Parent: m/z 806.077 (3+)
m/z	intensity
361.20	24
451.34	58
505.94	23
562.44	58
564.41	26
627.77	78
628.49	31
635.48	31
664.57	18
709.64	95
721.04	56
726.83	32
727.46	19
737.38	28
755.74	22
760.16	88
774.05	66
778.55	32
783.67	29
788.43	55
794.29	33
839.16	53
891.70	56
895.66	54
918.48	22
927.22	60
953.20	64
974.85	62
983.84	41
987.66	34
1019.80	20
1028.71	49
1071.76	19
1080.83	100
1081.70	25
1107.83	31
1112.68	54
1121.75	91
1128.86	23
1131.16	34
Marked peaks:
* 361.20 = y2
* 505.94 = b4^2+
* 562.44 = b5^2+
* 709.64 = b7^2+ or a1
* 737.38 = b1
* 760.16 = b8^2+
* 788.43 = b9^2+
* 839.16 = b10^2+
* 895.66 = b3 or b11^2+
* 953.20 = b12^2+
* 1019.80 = b13-H2O^2+
* 1028.71 = b13^2+
* 1121.75 = b14^2+
Putative peptide: [TMTpro]-K[TMTpro]GTDIMYTGTLDC[Trioxidation]WR
Conf.: probable, 90%
Mods: a TMTpro tag on the N-terminus, a TMTpro tag on K1 and trioxidation on C13 | Theoretical neutral mass: 2415.2060 Da | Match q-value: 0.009 | Taxon: Homo sapiens | Stretches of unproven order: G2-D4, M6-T8, L11-D12

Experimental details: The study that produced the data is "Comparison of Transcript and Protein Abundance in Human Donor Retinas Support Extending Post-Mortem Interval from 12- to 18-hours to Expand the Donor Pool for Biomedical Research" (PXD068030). In terms of species, the sample is from Homo sapiens. Sample conditions: material: retina (macular punch inferior to fovea); mixed in multiplex: post-mortem interval 12 h and 18 h, 7 donors; fraction: high pH fraction 29% acetonitrile. Protease: trypsin. Instrument: Orbitrap Eclipse, CID. Expect fragment mass errors of up to 0.5 m/z.